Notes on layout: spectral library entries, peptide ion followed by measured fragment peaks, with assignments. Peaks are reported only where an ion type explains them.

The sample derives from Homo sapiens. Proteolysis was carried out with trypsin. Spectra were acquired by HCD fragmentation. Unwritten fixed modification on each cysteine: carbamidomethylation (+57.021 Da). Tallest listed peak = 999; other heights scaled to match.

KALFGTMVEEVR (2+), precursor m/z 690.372
101.11 102 a1
102.06 100 imm. E
120.08 634 imm. F
158.09 98 y1-NH3
175.12 526 y1
182.13 168 b2-H2O
183.11 232 b2-NH3
200.14 237 b2
257.16 92 y2-NH3
274.19 535 y2
295.21 265 b3-H2O
313.22 128 b3
403.23 109 y3
460.29 99 b4
532.27 98 y4
631.34 152 y5
762.39 201 y6
863.44 180 y7
920.45 999 y8
1067.52 894 y9
1180.61 444 y10
1251.65 389 y11
Certainty: 99%

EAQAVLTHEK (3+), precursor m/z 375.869
101.07 426 imm. Q
102.06 191 a1
110.07 321 imm. H
129.10 480 y1-H2O
130.09 298 y1-NH3
143.12 620 internal AV-CO
147.11 483 y1
171.11 211 internal AV
173.09 203 a2
183.08 692 b2-H2O
197.13 153 internal LT-H2O
200.10 299 internal AQ
215.14 82 internal LT
239.11 296 internal TH
257.63 104 y4 2+
258.14 295 y2-H2O
267.11 235 internal HE
276.15 308 y2
311.13 635 b3-H2O
314.18 332 y5 2+
334.19 74 internal LTH-H2O
352.20 104 internal LTH
363.71 127 y6 2+
368.16 182 internal THE
382.18 78 b4-H2O
399.23 75 y7 2+
413.21 495 y3
454.26 109 y8-H2O 2+
454.75 217 y8-NH3 2+
496.25 102 y4-H2O
514.26 999 y4
609.34 166 y5-H2O
627.35 961 y5
726.41 170 y6
797.44 82 y7
Certainty: 99%